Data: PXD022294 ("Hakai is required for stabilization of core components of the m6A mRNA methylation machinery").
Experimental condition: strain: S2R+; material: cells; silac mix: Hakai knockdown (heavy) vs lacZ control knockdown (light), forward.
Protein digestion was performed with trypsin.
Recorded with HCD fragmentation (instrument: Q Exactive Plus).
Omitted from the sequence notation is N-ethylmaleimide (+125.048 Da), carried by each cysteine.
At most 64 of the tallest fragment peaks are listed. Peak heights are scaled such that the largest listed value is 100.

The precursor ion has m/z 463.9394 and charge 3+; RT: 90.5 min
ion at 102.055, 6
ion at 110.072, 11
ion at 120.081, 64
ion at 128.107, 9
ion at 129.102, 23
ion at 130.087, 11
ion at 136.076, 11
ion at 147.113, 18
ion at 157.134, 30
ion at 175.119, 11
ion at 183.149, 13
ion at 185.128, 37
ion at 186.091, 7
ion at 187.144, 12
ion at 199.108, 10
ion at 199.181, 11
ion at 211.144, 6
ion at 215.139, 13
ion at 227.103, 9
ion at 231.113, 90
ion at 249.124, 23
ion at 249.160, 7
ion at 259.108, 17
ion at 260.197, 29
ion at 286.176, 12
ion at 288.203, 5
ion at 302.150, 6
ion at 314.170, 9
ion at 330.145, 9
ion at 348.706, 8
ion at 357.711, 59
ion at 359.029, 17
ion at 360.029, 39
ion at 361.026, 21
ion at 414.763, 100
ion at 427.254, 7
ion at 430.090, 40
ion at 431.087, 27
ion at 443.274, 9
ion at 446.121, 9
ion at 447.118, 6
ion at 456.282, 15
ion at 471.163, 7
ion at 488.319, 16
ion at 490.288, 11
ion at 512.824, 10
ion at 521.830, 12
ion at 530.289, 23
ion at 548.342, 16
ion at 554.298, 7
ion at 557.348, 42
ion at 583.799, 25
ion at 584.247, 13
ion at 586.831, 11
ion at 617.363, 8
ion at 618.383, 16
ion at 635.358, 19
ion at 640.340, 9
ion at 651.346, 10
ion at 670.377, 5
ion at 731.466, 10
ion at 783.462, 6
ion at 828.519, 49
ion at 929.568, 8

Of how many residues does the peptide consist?
Number of residues: 12.

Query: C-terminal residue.
Lysine, i.e. K.

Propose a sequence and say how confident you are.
{"EFALTPIKTELK": "high"}

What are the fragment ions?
{"102.055": "a1", "120.081": "Imm-F", "129.102": "y1-H2O", "130.087": "y1-NH3", "147.113": "y1", "249.124": "a2", "259.108": "b2-H2O", "260.197": "y2", "286.176": "internal ALT", "330.145": "b3-H2O", "414.763": "y7++", "456.282": "y8-H2O++", "490.288": "y4", "512.824": "y9-H2O++", "521.830": "y9++", "548.342": "y10-H2O++", "557.348": "y10++", "618.383": "y5", "731.466": "y6", "828.519": "y7", "929.568": "y8"}

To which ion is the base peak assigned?
The peak at m/z 414.763 belongs to y7++, i.e. the last 7 residues (PIKTELK), charge 2+.